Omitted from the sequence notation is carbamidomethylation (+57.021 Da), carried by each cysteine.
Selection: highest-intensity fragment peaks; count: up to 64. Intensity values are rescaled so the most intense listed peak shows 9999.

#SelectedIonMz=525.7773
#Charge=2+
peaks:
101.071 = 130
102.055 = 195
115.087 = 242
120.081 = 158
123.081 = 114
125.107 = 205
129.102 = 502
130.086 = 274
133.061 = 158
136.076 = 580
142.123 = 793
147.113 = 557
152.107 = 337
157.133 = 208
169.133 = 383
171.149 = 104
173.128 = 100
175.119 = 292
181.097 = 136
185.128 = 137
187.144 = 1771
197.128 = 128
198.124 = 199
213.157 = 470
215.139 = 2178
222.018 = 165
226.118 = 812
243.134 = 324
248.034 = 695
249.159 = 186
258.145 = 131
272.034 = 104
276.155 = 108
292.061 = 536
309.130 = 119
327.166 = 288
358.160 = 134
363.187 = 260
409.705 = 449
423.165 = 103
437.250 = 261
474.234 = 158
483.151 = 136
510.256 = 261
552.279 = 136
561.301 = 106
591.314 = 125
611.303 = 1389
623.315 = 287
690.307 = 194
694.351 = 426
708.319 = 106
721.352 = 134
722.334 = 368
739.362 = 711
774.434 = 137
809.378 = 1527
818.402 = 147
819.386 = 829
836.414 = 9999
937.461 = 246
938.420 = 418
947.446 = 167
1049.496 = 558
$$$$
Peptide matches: {"LTPQTFSEK": "99%"}
Mods: none; Molecular formula: C47H75N11O16; From protein: DnaJ homolog subfamily C member 10 (DNAJC10, Q8IXB1); Location: 675-683; Taxon: Homo sapiens; Observed mass: 1049.540 Da; Order not fixed by the main ion series: none
Ion assignments: Imm-Q at 101.071 | Imm-E at 102.055 | Imm-F at 120.081 | y1-H2O at 129.102 | y1-NH3 at 130.086 | y1 at 147.113 | a2 at 187.144 | b2-H2O at 197.128 | PQ-CO internal at 198.124 | b2 at 215.139 | PQ internal at 226.118 | y2-H2O at 258.145 | y2 at 276.155 | TPQ internal at 327.166 | y3 at 363.187 | y7-H2O 2+ at 409.705 | PQTF internal at 474.234 | y4 at 510.256 | y5 at 611.303 | PQTFSE internal at 690.307 | y6-H2O at 721.352 | y6-NH3 at 722.334 | y6 at 739.362 | y7-H2O at 818.402 | y7-NH3 at 819.386 | y7 at 836.414 | y8 at 937.461

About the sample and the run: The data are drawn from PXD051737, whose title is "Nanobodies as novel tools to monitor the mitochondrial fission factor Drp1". Biological source: Homo sapiens. Recorded for this sample: strain: U2OS; material: cell lysate pull-down (bound fraction); extract: nanotrap immunoprecipitation. Peptides were produced with trypsin as the protease. For these measurements the instrument was Q Exactive HF. Processing: isotope clusters collapsed and converted to charge 1; other peaks left as measured.